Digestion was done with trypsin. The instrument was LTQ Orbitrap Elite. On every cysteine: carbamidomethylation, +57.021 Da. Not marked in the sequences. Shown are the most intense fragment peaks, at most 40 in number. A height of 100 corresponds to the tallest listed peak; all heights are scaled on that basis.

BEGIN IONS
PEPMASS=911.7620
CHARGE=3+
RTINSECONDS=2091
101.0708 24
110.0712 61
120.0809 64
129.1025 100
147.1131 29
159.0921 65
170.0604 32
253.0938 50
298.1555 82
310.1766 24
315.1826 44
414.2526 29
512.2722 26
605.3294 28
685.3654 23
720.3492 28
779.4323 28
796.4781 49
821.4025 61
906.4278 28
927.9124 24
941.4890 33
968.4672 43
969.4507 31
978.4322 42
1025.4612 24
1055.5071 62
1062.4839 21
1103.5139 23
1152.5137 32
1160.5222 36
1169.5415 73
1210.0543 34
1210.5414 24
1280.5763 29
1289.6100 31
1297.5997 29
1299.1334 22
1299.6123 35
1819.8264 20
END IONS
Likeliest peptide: WKVDGVTQSSSNFQNSFTDQDSKK - confident, 99%
Theoretical neutral mass: 2732.2678 Da | Bonds covered: 13 of 23 | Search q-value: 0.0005 | Neutral mass: 2732.264 Da | Residues the ladder does not order: W1-K2, D4-V6, T7-Q8, S9-N12, Q20-K23
Peak assignments: 147.1131 -> y1+, 605.3294 -> y5+, 720.3492 -> y6+, 821.4025 -> y7+, 968.4672 -> y8+, 1055.5071 -> y9+, 1169.5415 -> y10+, 1297.5997 -> y11+, 1819.8264 -> y16+, 1160.5222 -> y21++, 1210.0543 -> y22++, 315.1826 -> b2+, 414.2526 -> b3+, 685.3654 -> b6+, 1289.6100 -> b12+, 129.1025 -> y1-H2O+, 1152.5137 -> y10-NH3+, 1280.5763 -> y11-NH3+, 298.1555 -> b2-NH3+, 101.0708 -> immonium Q, 120.0809 -> immonium F, 159.0921 -> immonium W